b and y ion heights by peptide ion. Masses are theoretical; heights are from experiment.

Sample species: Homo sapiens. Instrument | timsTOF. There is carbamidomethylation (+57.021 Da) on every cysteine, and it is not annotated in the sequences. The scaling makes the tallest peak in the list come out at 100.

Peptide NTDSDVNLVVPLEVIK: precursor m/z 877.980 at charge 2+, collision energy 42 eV
216.098	3	b2
331.125	14	b3
359.265	40	y3
418.157	7	b4
488.308	10	y4
533.184	31	b5
601.392	2	y5
632.252	40	b6
698.445	81	y6
746.295	15	b7
797.513	100	y7
859.379	34	b8
896.582	35	y8
958.448	22	b9
1009.666	19	y9
1057.516	7	b10
1123.708	15	y10
1222.777	5	y11
1337.804	2	y12
1424.836	7	y13
1539.863	2	y14

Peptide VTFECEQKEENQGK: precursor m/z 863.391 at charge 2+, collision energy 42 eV
446.236	88	y4
575.278	100	y5
704.321	76	y6
766.308	45	b6
832.416	65	y7
960.474	78	y8
1151.504	25	b9
1249.548	62	y10
1522.648	34	b12

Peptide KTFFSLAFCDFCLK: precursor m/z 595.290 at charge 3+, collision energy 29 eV
377.218	46	b3
495.215	100	y7++
524.287	37	b4
567.296	44	y4
611.319	34	b5
682.323	83	y5
724.403	42	b6
795.440	32	b7
842.354	93	y6
942.508	40	b8
989.422	34	y7
1060.459	40	y8

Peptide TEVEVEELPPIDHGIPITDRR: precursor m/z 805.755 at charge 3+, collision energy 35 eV
231.098	34	b2
330.166	63	b3
379.219	58	y6++
459.209	100	b4
464.272	28	y8++
532.802	35	y9++
558.277	56	b5
590.315	28	y10++
660.379	22	y5
687.320	26	b6
695.383	36	y12++
743.910	58	y13++
800.452	35	y14++
816.362	23	b7
864.973	42	y15++
929.446	32	b8
929.495	28	y16++
979.029	41	y17++
1043.550	30	y18++
1064.596	12	y9
1093.084	36	y19++
1123.552	24	b10
1157.605	40	y20++

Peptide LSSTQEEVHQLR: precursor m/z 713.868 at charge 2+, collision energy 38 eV
288.203	100	y2
416.262	57	y3
517.262	32	b5
553.320	44	y4
652.389	55	y5
775.347	40	b7
781.432	81	y6
910.474	69	y7
1011.474	34	b9
1038.533	84	y8
1226.612	58	y10
1313.644	30	y11

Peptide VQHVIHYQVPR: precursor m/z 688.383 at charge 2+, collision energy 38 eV
272.172	29	y2
365.193	34	b3
464.262	40	b4
499.299	30	y4
577.346	99	b5
662.362	100	y5
714.405	37	b6
799.421	32	y6
912.505	26	y7
1011.573	60	y8
1148.632	26	y9

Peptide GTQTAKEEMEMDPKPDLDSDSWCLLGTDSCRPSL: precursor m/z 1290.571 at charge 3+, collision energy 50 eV
719.350	74	y6
894.893	88	b16++
1008.948	100	b18++
1105.531	96	y10
1236.524	59	b11
1260.081	38	y22++
1351.550	29	b12

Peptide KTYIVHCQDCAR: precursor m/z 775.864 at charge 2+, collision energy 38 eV
393.213	57	b3
506.297	50	b4
521.214	40	y4
605.366	100	b5
649.272	10	y5
742.425	21	b6
809.303	14	y6
946.362	69	y7
1045.430	56	y8